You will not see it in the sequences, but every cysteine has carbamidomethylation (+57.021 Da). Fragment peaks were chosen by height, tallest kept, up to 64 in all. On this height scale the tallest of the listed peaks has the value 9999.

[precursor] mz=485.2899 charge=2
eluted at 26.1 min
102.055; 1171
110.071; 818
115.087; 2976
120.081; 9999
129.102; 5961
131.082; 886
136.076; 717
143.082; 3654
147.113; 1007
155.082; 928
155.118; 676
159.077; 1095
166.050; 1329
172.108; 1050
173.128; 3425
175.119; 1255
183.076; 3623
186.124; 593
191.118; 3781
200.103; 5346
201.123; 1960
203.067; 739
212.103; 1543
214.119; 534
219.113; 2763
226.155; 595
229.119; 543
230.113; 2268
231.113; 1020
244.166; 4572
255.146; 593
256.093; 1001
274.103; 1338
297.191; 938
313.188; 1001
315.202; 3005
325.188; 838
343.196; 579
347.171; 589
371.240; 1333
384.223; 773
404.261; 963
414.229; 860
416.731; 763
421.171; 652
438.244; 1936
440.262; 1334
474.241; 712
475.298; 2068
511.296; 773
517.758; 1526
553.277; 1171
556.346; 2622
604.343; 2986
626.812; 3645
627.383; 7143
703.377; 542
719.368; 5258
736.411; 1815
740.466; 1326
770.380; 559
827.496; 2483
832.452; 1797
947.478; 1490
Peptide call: AASIAAAVAPK
Confidence in the match: 99%
Other possibilities: none in contention
Modified residues: none | Chemical formula: C43H76N12O13 | Calculated monoisotopic mass: 968.5655 Da | Precursor mass error: -0.2 ppm | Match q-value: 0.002 | Protein's organism: Homo sapiens | Residues whose order the peaks leave open: A6-V8
Identified fragments:
102.055; 1171 [?]
110.071; 818 [?]
115.087; 2976 [a2]
120.081; 9999 [?]
129.102; 5961 [y1-H2O]
131.082; 886 [?]
136.076; 717 [?]
143.082; 3654 [b2]
147.113; 1007 [y1]
155.082; 928 [?]
155.118; 676 [?]
159.077; 1095 [?]
166.050; 1329 [?]
172.108; 1050 [?]
173.128; 3425 [?]
175.119; 1255 [?]
183.076; 3623 [?]
186.124; 593 [?]
191.118; 3781 [?]
200.103; 5346 [?]
201.123; 1960 [?]
203.067; 739 [?]
212.103; 1543 [b3-H2O]
214.119; 534 [int(AAA)]
219.113; 2763 [?]
226.155; 595 [y2-H2O]
229.119; 543 [?]
230.113; 2268 [b3]
231.113; 1020 [?]
244.166; 4572 [y2]
255.146; 593 [?]
256.093; 1001 [?]
274.103; 1338 [?]
297.191; 938 [y3-H2O]
313.188; 1001 [int(AAAV)]
315.202; 3005 [y3]
325.188; 838 [b4-H2O]
343.196; 579 [b4]
347.171; 589 [?]
371.240; 1333 [?]
384.223; 773 [?]
404.261; 963 [?]
414.229; 860 [?]
416.731; 763 [?]
421.171; 652 [?]
438.244; 1936 [?]
440.262; 1334 [?]
474.241; 712 [?]
475.298; 2068 [?]
511.296; 773 [?]
517.758; 1526 [?]
553.277; 1171 [?]
556.346; 2622 [y6]
604.343; 2986 [?]
626.812; 3645 [?]
627.383; 7143 [y7]
703.377; 542 [?]
719.368; 5258 [?]
736.411; 1815 [?]
740.466; 1326 [y8]
770.380; 559 [?]
827.496; 2483 [y9]
832.452; 1797 [?]
947.478; 1490 [?]

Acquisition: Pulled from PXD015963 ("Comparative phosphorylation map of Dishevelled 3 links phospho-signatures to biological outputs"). The sample was sourced from Homo sapiens. Sample conditions: strain: HEK293T; material: cells, anti-FLAG immunoprecipitate (DVL3 gel band); genotype: FLAG-DVL3 overexpression; treatment: CK1ε co-expression; extract: unenriched digest. Proteins were subjected to digestion with trypsin. The fragmentation method was HCD, and the measurements were made on LTQ Orbitrap Elite.